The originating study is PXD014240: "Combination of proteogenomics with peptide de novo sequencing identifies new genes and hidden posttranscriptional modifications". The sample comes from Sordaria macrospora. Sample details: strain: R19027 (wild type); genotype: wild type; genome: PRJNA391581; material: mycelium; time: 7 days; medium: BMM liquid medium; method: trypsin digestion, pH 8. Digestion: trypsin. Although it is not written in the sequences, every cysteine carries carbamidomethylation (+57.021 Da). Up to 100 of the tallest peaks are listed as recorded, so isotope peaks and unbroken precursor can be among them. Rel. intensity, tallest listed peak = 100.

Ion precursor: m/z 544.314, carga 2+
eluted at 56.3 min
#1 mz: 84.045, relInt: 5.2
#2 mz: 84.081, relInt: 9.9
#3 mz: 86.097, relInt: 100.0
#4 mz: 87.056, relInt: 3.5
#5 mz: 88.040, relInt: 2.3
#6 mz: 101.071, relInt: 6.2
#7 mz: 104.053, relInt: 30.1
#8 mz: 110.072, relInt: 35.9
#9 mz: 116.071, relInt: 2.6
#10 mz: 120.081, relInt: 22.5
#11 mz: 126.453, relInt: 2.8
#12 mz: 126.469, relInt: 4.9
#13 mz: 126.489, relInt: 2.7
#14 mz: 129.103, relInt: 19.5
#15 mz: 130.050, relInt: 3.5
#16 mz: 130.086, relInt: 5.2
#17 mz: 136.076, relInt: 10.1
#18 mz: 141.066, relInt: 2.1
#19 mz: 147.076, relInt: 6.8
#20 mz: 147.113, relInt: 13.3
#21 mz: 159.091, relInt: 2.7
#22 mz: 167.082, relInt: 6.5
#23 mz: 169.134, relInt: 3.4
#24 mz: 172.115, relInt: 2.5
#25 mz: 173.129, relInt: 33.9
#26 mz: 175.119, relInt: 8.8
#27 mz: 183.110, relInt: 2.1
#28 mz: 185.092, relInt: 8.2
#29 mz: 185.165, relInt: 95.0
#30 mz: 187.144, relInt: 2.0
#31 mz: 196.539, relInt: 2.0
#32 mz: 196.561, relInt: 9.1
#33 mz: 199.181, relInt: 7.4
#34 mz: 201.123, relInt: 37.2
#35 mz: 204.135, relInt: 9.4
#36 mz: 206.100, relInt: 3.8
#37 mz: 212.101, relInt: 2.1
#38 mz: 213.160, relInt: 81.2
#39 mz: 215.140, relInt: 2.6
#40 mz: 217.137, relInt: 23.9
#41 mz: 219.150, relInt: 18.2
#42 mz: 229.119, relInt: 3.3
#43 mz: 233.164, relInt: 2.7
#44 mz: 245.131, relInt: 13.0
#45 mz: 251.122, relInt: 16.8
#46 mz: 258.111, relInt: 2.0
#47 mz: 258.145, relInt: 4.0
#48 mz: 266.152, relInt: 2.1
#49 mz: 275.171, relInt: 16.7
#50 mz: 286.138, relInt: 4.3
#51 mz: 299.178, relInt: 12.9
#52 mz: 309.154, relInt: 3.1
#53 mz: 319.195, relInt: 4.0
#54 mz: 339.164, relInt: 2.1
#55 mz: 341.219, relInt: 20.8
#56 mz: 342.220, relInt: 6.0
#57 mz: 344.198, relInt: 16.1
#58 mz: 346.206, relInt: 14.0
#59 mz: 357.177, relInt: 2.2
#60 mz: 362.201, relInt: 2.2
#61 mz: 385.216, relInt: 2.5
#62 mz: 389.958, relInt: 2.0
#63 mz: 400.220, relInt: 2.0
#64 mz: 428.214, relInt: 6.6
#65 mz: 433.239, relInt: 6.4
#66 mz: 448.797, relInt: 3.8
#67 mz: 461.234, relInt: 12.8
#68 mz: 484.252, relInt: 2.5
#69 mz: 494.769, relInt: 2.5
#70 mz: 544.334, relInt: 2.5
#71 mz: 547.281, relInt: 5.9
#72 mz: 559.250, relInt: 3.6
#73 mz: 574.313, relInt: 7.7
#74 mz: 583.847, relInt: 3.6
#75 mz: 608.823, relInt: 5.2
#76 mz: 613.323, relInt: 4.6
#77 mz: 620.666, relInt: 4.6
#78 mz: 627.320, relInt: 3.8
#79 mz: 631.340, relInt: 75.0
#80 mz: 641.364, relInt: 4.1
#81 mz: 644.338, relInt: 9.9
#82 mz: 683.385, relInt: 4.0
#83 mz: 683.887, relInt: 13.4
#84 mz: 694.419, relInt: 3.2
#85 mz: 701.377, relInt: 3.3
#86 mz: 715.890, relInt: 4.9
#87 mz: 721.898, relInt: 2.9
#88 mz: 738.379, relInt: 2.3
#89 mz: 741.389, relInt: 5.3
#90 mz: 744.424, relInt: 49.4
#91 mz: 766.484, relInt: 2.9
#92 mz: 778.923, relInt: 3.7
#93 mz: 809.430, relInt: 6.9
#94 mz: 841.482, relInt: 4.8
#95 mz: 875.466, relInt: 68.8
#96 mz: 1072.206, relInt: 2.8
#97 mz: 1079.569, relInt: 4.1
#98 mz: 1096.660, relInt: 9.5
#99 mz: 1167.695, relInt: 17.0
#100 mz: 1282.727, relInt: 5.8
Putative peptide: VLMLGLDAAGK
Probability correct: 0.99
Formula: C48H86N12O14S
Monoisotopic mass: 1086.6107 Da
Explained intensity: 61%
Bond coverage: 9 of 10
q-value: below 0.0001
Stretches of unproven order: V1-L2
Explained peaks: 86.097 -> L/I immonium, 185.165 -> a2, 213.160 -> b2, 631.340 -> y7, 875.466 -> y9, 744.424 -> y8, 201.123 -> internal LD-CO, 104.053 -> M immonium, 217.137 -> internal LM-CO, 129.103 -> y1-H2O, 275.171 -> y3, 344.198 -> b3, 346.206 -> y4, 147.113 -> y1, 245.131 -> internal LM, 461.234 -> y5, 84.081 -> K-NH3 immonium, 204.135 -> y2, 574.313 -> y6, 130.086 -> y1-NH3, 613.323 -> y7-H2O, 286.138 -> internal GLD, 258.145 -> y3-NH3, 229.119 -> internal LD, 88.040 -> D immonium, 357.177 -> internal GLDA, 258.111 -> internal DAA